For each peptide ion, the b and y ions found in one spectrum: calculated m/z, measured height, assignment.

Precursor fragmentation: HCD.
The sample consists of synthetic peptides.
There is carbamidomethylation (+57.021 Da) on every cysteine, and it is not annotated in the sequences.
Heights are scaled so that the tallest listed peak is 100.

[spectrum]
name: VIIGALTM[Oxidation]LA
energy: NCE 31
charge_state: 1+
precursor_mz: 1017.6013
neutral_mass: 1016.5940
M/Z  intensity %  Ion
213.160  28  b(2)
350.174  27  y(3)
383.265  27  b(4)
451.222  31  y(4)
454.302  100  b(5)
564.306  15  y(5)
567.386  20  b(6)
668.434  22  b(7)
692.365  12  y(7)
805.449  9  y(8)
815.470  28  b(8)
928.554  11  b(9)

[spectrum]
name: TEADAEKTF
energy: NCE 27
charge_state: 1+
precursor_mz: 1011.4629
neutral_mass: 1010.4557
M/Z  intensity %  Ion
231.098  10  b(2)
302.135  7  b(3)
395.229  50  y(3)
417.162  19  b(4)
488.199  27  b(5)
524.271  17  y(4)
595.309  18  y(5)
617.241  55  b(6)
710.336  7  y(6)
745.336  37  b(7)
781.373  20  y(7)
846.384  100  b(8)

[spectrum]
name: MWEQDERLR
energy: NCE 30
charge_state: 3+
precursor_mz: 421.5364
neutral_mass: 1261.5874
M/Z  intensity %  Ion
175.119  10  y(1)
222.656  4  y(3)++
287.177  42  y(4)++
288.203  4  y(2)
318.127  3  b(2)
344.690  2  y(5)++
408.720  14  y(6)++
444.304  2  y(3)
473.241  62  y(7)++
566.281  100  y(8)++
573.347  4  y(4)
816.432  1  y(6)

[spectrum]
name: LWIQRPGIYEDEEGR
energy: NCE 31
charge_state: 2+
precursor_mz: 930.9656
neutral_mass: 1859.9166
M/Z  intensity %  Ion
175.119  33  y(1)
232.140  60  y(2)
300.171  73  b(2)
361.183  33  y(3)
413.255  10  b(3)
490.226  86  y(4)
605.253  21  y(5)
697.414  39  b(5)
874.424  12  y(14)++
897.358  18  y(7)
964.573  8  b(8)
1067.464  8  y(9)
1164.517  100  y(10)
1256.679  17  b(10)
1371.706  67  b(11)
1500.748  22  b(12)
1629.791  24  b(13)

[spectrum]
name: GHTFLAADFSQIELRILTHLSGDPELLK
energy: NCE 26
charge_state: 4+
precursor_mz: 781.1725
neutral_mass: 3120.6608
M/Z  intensity %  Ion
147.113  12  y(1)
195.088  100  b(2)
260.197  6  y(2)
296.135  44  b(3)
373.281  6  y(3)
443.204  12  b(4)
554.803  12  y(10)++
556.288  19  b(5)
599.376  69  y(5)
627.325  12  b(6)
717.716  6  b(19)+++
718.411  12  y(13)++
755.411  19  b(20)+++
770.434  12  y(20)+++
771.425  25  y(7)
808.776  6  y(21)+++
813.389  12  b(8)
832.455  25  y(22)+++
841.771  25  b(23)+++
856.134  38  y(23)+++
858.457  50  y(8)
893.829  31  y(24)+++
900.476  12  b(16)++
917.136  6  b(25)+++
942.852  31  y(25)+++
971.541  31  y(9)
974.067  6  y(17)++
976.534  62  y(26)+++
1007.541  12  b(18)++
1081.613  6  y(19)++
1283.697  12  y(23)++

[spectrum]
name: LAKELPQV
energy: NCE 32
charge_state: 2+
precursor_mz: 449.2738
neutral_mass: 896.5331
M/Z  intensity %  Ion
118.086  39  y(1)
185.128  19  b(2)
246.145  8  y(2)
278.179  2  b(5)++
326.705  15  b(6)++
343.198  64  y(3)
390.734  4  b(7)++
442.266  54  b(4)
456.282  5  y(4)
555.350  100  b(5)
652.403  18  b(6)
713.419  17  y(6)
780.461  12  b(7)
784.456  14  y(7)

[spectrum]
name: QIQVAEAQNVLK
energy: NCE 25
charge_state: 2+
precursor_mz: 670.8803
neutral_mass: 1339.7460
M/Z  intensity %  Ion
147.113  7  y(1)
242.150  28  b(2)
260.197  11  y(2)
370.208  19  b(3)
469.277  9  b(4)
473.308  8  y(4)
540.314  3  b(5)
550.309  10  y(10)++
601.367  13  y(5)
606.851  3  y(11)++
669.357  3  b(6)
672.404  31  y(6)
801.446  46  y(7)
872.484  100  y(8)
971.552  56  y(9)
1081.564  6  b(10)
1099.611  61  y(10)

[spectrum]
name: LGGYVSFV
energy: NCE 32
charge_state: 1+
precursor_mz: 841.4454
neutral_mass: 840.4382
M/Z  intensity %  Ion
118.086  1  y(1)
171.113  13  b(2)
228.134  68  b(3)
265.155  47  y(2)
352.187  16  y(3)
391.198  100  b(4)
451.255  7  y(4)
490.266  24  b(5)
577.298  12  b(6)
724.366  6  b(7)

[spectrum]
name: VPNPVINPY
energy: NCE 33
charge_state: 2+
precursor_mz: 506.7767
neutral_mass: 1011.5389
M/Z  intensity %  Ion
182.081  21  y(1)
197.128  10  b(2)
279.134  100  y(2)
311.171  14  b(3)
393.177  3  y(3)
408.224  21  b(4)
507.293  29  b(5)
620.377  21  b(6)
734.420  42  b(7)

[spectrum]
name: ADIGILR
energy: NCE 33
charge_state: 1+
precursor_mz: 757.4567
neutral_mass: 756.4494
M/Z  intensity %  Ion
175.119  18  y(1)
288.203  2  y(2)
300.155  2  b(3)
357.177  16  b(4)
458.309  2  y(4)
470.261  8  b(5)
571.393  100  y(5)
583.345  1  b(6)

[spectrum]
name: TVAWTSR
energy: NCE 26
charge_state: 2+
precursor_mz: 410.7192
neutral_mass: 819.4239
M/Z  intensity %  Ion
175.119  2  y(1)
201.123  25  b(2)
262.151  2  y(2)
272.160  4  b(3)
363.199  11  y(3)
549.278  18  y(4)
620.315  100  y(5)
719.383  2  y(6)

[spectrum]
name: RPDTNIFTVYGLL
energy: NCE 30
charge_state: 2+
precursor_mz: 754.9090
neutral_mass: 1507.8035
M/Z  intensity %  Ion
132.102  7  y(1)
245.186  29  y(2)
254.161  3  b(2)
302.207  6  y(3)
349.185  3  b(6)++
369.188  5  b(3)
422.719  9  b(7)++
465.271  13  y(4)
473.243  32  b(8)++
522.777  17  b(9)++
584.279  7  b(5)
604.309  8  b(10)++
632.820  15  b(11)++
697.363  24  b(6)
844.431  22  b(7)
945.479  45  b(8)
1044.547  88  b(9)
1207.611  30  b(10)
1264.632  100  b(11)
1377.716  4  b(12)

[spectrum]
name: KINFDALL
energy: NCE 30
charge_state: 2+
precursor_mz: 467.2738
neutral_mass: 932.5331
M/Z  intensity %  Ion
132.102  91  y(1)
242.186  2  b(2)
245.186  16  y(2)
309.666  6  b(5)++
345.184  2  b(6)++
356.229  4  b(3)
503.298  6  b(4)
618.325  22  b(5)
689.362  100  b(6)
802.446  56  b(7)

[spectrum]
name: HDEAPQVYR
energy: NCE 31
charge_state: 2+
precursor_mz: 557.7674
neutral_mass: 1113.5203
M/Z  intensity %  Ion
175.119  29  y(1)
253.093  96  b(2)
338.182  4  y(2)
382.136  24  b(3)
437.251  2  y(3)
453.173  29  b(4)
565.309  4  y(4)
662.362  58  y(5)
678.284  7  b(6)
733.399  40  y(6)
777.353  7  b(7)
862.442  78  y(7)
940.416  4  b(8)
977.469  100  y(8)